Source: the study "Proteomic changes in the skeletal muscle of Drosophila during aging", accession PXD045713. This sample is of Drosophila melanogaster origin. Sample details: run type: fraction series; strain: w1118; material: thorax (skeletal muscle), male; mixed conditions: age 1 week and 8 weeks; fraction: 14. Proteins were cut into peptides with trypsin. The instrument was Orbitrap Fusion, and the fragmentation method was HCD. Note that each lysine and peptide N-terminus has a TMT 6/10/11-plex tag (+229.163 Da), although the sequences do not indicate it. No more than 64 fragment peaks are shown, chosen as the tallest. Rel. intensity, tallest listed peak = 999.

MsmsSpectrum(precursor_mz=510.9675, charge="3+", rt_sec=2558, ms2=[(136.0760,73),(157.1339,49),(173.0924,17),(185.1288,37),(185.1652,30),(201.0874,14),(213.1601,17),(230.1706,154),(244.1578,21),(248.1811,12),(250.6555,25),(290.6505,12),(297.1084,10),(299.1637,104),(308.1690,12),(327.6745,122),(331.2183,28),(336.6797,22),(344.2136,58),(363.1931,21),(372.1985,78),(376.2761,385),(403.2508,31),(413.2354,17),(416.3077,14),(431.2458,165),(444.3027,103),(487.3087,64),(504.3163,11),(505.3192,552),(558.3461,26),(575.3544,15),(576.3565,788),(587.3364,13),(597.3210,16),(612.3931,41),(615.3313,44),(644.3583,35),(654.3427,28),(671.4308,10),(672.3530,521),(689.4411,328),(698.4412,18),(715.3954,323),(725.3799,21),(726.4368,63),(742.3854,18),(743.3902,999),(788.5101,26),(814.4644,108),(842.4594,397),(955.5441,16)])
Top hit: NSPSGAVLAEK
Assignment confidence: 99%
Other possibilities: none
Mass error: -0.8 ppm; Backbone bonds with an ion: 9 of 10; Species: Drosophila melanogaster; Observed mass: 1529.881 Da
Identified fragments:
743.3902 b6
576.3565 y3
505.3192 y2
672.3530 b5
842.4594 b7
376.2761 y1
689.4411 y4
715.3954 a6
431.2458 b2
230.1706 cleaved tag
814.4644 a7
487.3087 y2-H2O
344.2136 b1
157.1339 internal LA-CO
615.3313 b4
185.1288 internal LA
644.3583 a5
403.2508 a2
185.1652 internal VL-CO
654.3427 b5-H2O
788.5101 y5
558.3461 y3-H2O
725.3799 b6-H2O
244.1578 y2-H2O^2
413.2354 b2-H2O
173.0924 internal AE-CO
213.1601 internal VL
955.5441 b8
597.3210 b4-H2O
201.0874 internal AE
587.3364 a4
671.4308 y4-H2O